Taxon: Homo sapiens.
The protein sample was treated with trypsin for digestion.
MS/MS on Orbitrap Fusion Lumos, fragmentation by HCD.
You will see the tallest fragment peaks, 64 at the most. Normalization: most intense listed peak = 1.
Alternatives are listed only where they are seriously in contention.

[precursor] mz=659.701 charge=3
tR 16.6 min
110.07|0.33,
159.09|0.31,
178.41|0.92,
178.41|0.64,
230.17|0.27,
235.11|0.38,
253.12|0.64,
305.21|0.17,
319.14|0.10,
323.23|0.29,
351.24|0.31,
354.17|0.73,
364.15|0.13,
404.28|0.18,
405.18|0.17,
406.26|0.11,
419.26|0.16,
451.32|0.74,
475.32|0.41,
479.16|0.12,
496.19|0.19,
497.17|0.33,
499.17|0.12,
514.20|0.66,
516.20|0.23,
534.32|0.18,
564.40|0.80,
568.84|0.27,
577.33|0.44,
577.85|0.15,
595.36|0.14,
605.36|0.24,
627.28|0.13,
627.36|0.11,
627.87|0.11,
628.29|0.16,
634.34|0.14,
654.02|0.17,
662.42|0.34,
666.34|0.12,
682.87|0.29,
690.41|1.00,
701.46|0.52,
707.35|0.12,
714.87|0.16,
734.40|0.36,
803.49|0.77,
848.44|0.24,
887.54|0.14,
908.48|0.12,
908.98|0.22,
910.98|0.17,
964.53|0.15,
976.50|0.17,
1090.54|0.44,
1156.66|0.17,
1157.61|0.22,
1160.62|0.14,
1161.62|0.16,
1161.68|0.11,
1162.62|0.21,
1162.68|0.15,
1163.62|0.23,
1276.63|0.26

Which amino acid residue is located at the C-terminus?
Residue: lysine (K).

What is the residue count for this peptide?
Number of residues: 11.

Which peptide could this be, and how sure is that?
1) (tmtpro)-TQAENQNWHLK(tmtpro) - 99%

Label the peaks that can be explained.
451.32 -> y1 +K(tmtpro) | 564.40 -> y2 +L | 701.46 -> y3 +H | 351.24 -> y3(2+) | 887.54 -> y4 +W | 406.26 -> b1 +(tmtpro)-T | 534.32 -> b2 +Q | 605.36 -> b3 +A | 734.40 -> b4 +E | 848.44 -> b5 +N | 976.50 -> b6 +Q | 1090.54 -> b7 +N | 1276.63 -> b8 +W | 707.35 -> b9(2+) +H | 654.02 -> prec-NH3(3+) | 110.07 -> imm(H) | 159.09 -> imm(W) | 305.21 -> tag ion

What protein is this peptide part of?
Testin (TES, Q9UGI8), residues 314 to 324.

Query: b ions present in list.
b1, b2, b3, b4, b5, b6, b7, b8 and b9.